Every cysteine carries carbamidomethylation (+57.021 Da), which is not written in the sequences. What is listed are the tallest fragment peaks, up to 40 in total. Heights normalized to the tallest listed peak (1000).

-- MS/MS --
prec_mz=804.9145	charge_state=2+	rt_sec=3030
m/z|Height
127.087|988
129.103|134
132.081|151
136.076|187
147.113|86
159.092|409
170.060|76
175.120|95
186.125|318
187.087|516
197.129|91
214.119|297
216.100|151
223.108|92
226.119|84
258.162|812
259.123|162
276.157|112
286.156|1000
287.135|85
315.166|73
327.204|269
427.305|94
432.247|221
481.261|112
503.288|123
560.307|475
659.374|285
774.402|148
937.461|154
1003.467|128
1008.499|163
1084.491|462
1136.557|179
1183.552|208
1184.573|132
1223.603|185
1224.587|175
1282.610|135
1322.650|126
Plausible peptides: {"NVLVVGCSGGYGLASR": "90%"}
PTMs: only the fixed ones
Theoretical neutral mass: 1607.8090 Da
Error: +3.4 ppm
Intensity explained: 22%
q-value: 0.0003
Protein match: Trans-2-enoyl-CoA reductase [NADH] (fabV, A0AA87NUI4)
Residues: 47-62
Precursor neutral mass: 1607.814 Da
Stretches of unproven order: N1-V2, G6-Y11, G12-S15
Matched peaks: [(136.076, "immonium Y"), (175.120, "y1"), (186.125, "a2"), (214.119, "b2"), (327.204, "b3"), (503.288, "y5"), (1084.491, "y11"), (1183.552, "y12"), (1282.610, "y13")]
Probably co-isolated: VWVSGAAYDVGAGVEK/2 at m/z 804.41, with y1 147.113, y2 276.157, b2 286.156, y4 432.247, y6 560.307, y7 659.374, y8 774.402, y9 937.461, y10 1008.499, y12 1136.557

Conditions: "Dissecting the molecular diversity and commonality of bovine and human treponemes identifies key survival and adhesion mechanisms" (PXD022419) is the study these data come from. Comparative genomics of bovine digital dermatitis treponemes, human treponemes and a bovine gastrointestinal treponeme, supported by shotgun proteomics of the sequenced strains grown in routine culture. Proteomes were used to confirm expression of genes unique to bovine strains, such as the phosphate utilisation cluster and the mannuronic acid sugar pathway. Conditions of this sample: organism: Treponema sp. T19; material: cell pellet. Proteins were cut into peptides with trypsin. Instrument = Q Exactive.